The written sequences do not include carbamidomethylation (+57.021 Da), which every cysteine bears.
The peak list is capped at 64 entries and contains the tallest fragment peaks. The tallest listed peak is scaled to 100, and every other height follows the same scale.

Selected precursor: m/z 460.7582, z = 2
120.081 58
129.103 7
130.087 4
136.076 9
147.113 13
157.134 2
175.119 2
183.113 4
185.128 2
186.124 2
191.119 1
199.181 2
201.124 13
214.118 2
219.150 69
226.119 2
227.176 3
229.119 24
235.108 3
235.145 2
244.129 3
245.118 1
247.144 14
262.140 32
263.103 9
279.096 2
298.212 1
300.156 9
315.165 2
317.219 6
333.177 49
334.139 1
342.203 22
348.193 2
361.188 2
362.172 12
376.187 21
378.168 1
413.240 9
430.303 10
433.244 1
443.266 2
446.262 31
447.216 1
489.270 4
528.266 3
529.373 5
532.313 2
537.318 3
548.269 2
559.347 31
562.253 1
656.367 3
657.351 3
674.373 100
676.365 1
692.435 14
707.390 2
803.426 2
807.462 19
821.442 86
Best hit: VFDLLADK
Estimated confidence: high
Theoretical neutral mass: 919.5015 Da
Error: +0.4 ppm
Backbone bonds with an ion: 7 of 7
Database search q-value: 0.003
Order taken from the database: none
Explained peaks: y6 (674.37); y7 (821.44); a2 (219.15); imm(F) (120.08); y3 (333.18); y2 (262.14); y4 (446.26); y5 (559.35); int. DL (229.12); int. DLL (342.20); int. FDL (376.19); b2 (247.14); int. DL-CO (201.12); y1 (147.11); b3 (362.17); int. FD (263.10); int. DLLA (413.24); int. LAD (300.16); y1-H2O (129.10); int. FDLL (489.27); y1-NH3 (130.09); y2-H2O (244.13); int. LL (227.18); int. FD-CO (235.11); y6-NH3 (657.35); y6-H2O (656.37); y7-H2O (803.43); y3-H2O (315.17); int. LL-CO (199.18); int. LA (185.13); int. LA-CO (157.13); int. LLA (298.21)

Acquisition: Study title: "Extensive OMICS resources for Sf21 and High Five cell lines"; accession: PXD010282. Species listed for the study: Spodoptera frugiperda and Trichoplusia ni. The sample: strain: High Five; material: cells; extract: tryptic peptides, high pH reversed-phase prefractionated; method: MaxQuant Andromeda peak list, HCD FTMS. Digestion protease: trypsin. Charge deconvolution was applied to those fragments whose charge was readable.